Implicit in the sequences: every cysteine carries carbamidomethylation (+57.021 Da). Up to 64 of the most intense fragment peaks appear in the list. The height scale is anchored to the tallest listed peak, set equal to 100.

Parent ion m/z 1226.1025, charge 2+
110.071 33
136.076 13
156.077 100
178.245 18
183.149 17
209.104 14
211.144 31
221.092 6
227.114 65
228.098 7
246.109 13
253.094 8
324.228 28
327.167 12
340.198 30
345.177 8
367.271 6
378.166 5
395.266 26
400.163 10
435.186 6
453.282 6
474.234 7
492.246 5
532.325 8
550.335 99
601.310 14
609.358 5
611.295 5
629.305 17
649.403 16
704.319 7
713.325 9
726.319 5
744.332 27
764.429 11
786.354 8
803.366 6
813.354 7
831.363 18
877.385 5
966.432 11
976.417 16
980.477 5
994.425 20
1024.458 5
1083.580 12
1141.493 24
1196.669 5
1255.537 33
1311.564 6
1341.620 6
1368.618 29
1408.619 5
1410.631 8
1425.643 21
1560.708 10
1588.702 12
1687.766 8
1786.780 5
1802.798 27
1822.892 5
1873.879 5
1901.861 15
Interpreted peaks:
110.071  imm H
136.076  imm Y
156.077  y1
183.149  PL-CO internal
209.104  y2-H2O
211.144  PL internal
221.092  GY internal
227.114  y2
228.098  b3-H2O
246.109  b3
253.094  HD internal
324.228  PLL internal
327.167  b4-H2O
340.198  y3
345.177  b4
378.166  YVD internal
395.266  PLLA internal
400.163  FHD internal
435.186  GYVD internal
453.282  y4
474.234  b5-H2O
492.246  b5
550.335  y5
601.310  a6
611.295  b6-H2O
629.305  b6
649.403  y6
704.319  b13-H2O^2
713.325  b13^2
726.319  b7-H2O
744.332  b7
764.429  y7
803.366  a8
813.354  b8-H2O
831.363  b8
966.432  a9
976.417  b9-H2O
980.477  y17^2
994.425  b9
1083.580  y10
1141.493  b10
1196.669  y11
1255.537  b11
1368.618  b12
1408.619  b13-NH3
1425.643  b13
1560.708  a14
1588.702  b14
1687.766  b15
1802.798  b16
1822.892  y16
1873.879  a17
1901.861  b17
Proposed peptide: SGTVFHDSYFNLGYVDVPLLAH
Confidence in the match: 99%
Mods: none | Chemical formula: C115H163N27O33 | Monoisotopic mass: 2450.1907 Da | Error: -0.1 ppm | Bond coverage: 19 of 21 | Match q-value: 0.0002 | Measured neutral mass: 2450.190 Da | Termini: one end was not made by the enzyme

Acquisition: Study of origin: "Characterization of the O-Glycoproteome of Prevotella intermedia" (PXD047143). organism=Prevotella intermedia ATCC 25611 = DSM 20706. The sample: strain: ATCC 25611. Proteins were cut into peptides with trypsin. Instrument = Orbitrap Fusion Lumos.